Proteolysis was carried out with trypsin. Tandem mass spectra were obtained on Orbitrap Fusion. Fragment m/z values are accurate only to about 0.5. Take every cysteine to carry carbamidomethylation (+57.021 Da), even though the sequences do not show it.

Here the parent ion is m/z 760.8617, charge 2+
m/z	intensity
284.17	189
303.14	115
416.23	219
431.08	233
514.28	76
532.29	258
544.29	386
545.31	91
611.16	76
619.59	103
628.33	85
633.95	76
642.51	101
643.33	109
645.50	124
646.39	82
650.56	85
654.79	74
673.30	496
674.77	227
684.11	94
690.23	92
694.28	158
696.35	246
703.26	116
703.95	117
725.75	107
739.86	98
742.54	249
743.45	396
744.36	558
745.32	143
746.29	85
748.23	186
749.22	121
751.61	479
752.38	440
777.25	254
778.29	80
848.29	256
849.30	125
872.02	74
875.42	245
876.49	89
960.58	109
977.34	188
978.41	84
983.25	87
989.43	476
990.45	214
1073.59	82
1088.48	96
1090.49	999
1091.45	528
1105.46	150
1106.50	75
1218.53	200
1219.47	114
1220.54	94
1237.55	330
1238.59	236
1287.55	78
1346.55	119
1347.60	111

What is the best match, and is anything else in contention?
* DPAFTNMAEQLQR - 0.99

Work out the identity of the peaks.
* 303.14 = y2+ +QR
* 416.23 = y3+ +L
* 544.29 = y4+ +Q
* 673.30 = y5+ +E
* 744.36 = y6+ +A
* 875.42 = y7+ +M
* 989.43 = y8+ +N
* 1090.49 = y9+ +T
* 1237.55 = y10+ +F
* 654.79 = y11++ +A
* 703.26 = y12++ +P
* 284.17 = b3+ +DPA
* 431.08 = b4+ +F
* 532.29 = b5+ +T
* 777.25 = b7+ +NM
* 848.29 = b8+ +A
* 977.34 = b9+ +E
* 1105.46 = b10+ +Q
* 1218.53 = b11+ +L
* 1346.55 = b12+ +Q
* 514.28 = b5-H2O+
* 628.33 = b6-H2O+
* 1088.48 = b10-NH3+
* 751.61 = precursor-H2O++
* 545.31 = y4+ 13C
* 745.32 = y6+ 13C
* 778.29 = b7+ 13C
* 849.30 = b8+ 13C
* 876.49 = y7+ 13C
* 978.41 = b9+ 13C
* 990.45 = y8+ 13C
* 1091.45 = y9+ 13C
* 1106.50 = b10+ 13C
* 1219.47 = b11+ 13C
* 1238.59 = y10+ 13C
* 1347.60 = b12+ 13C

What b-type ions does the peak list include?
b3, b4, b5, b7, b8, b9, b10, b11 and b12.

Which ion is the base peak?
At m/z 1090.49 the ion is y9+, which denotes the last 9 residues (TNMAEQLQR), charge 1+.